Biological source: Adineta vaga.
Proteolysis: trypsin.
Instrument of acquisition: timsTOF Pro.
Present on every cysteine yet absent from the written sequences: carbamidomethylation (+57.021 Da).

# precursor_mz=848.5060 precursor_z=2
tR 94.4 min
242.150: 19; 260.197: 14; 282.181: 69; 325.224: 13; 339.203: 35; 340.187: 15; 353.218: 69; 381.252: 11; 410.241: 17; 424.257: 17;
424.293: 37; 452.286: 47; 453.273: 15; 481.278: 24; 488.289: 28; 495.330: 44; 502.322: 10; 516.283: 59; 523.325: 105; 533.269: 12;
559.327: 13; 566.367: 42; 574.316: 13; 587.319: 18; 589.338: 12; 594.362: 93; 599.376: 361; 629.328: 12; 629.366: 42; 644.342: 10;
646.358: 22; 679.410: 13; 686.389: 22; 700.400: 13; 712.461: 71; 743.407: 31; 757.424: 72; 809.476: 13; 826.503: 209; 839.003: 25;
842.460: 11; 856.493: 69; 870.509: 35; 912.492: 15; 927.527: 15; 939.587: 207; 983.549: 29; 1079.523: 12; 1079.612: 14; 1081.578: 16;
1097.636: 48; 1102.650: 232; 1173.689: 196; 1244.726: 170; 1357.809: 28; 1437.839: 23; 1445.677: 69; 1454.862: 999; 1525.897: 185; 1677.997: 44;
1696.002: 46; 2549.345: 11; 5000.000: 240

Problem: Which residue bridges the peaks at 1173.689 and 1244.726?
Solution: The match is alanine (A): gap 71.037, residue mass 71.037.

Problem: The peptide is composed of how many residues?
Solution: 16 residues long.

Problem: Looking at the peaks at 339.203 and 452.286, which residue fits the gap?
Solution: The gap amounts to 113.083; the matching residue is leucine or isoleucine (L/I) at residue mass 113.084.

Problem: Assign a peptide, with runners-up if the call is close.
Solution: GLAPIAAYLNIPEIIK, 99%

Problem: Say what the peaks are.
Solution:
242.150: b3
260.197: y2
282.181: int. LAP
339.203: b4
340.187: int. IPE
353.218: int. APIA
424.293: a5
452.286: b5
453.273: int. IPEI
495.330: a6
502.322: y4
516.283: int. PIAAY
523.325: b6
566.367: a7
594.362: b7
599.376: y5
629.366: int. PIAAYL
679.410: y12(2+)
712.461: y6
757.424: b8
809.476: y7-NH3
826.503: y7
870.509: b9
939.587: y8
1097.636: b11
1102.650: y9
1173.689: y10
1244.726: y11
1357.809: y12
1437.839: y13-NH3
1454.862: y13
1525.897: y14
1696.002: p

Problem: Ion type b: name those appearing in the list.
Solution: b3, b4, b5, b6, b7, b8, b9 and b11.

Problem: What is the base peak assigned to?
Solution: m/z 1454.862 is due to y13, that is, the last 13 residues (PIAAYLNIPEIIK), charge 1+.

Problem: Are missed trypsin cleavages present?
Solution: No site was missed.